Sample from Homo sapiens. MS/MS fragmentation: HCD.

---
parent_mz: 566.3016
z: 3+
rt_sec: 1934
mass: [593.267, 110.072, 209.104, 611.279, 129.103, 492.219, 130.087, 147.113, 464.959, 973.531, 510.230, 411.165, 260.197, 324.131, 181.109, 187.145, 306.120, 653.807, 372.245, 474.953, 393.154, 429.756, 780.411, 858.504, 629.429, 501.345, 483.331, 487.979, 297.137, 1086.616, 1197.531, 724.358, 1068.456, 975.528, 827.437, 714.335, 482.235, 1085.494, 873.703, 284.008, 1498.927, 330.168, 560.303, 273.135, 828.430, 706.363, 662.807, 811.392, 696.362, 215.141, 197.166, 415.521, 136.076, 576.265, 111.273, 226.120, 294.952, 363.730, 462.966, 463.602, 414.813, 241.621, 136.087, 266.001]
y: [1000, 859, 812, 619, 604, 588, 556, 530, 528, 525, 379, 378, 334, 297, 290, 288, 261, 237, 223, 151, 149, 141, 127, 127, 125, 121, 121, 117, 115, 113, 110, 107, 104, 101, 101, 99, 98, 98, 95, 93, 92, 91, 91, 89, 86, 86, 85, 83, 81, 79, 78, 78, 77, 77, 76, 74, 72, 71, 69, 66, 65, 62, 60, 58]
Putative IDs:
  HADSVTIDDNKQILK, very strong, 99%
Modified residues: none | Chemical formula: C72H121N21O26 | Mass error: +2.2 ppm | Explained intensity: 78% | Precursor neutral mass: 1695.883 Da | Order not fixed by the main ion series: none
Peak labels:
- 110.072: imm(H)
- 129.103: y1-H2O
- 130.087: y1-NH3
- 147.113: y1
- 181.109: a2
- 187.145: y3²⁺
- 209.104: b2
- 215.141: int(TI)
- 260.197: y2
- 297.137: b6-H2O²⁺
- 306.120: b3-H2O
- 324.131: b3
- 330.168: int(TID)
- 363.730: y6-NH3²⁺
- 372.245: y6²⁺
- 393.154: b4-H2O
- 411.165: b4
- 429.756: y7²⁺
- 482.235: a5
- 483.331: y4-H2O
- 492.219: b5-H2O
- 501.345: y4
- 510.230: b5
- 560.303: prec-H2O³⁺
- 593.267: b6-H2O
- 611.279: b6
- 629.429: y5
- 653.807: b12-H2O²⁺
- 662.807: b12²⁺
- 724.358: b7
- 780.411: y14²⁺
- 858.504: y7
- 973.531: y8
- 1068.456: b10
- 1086.616: y9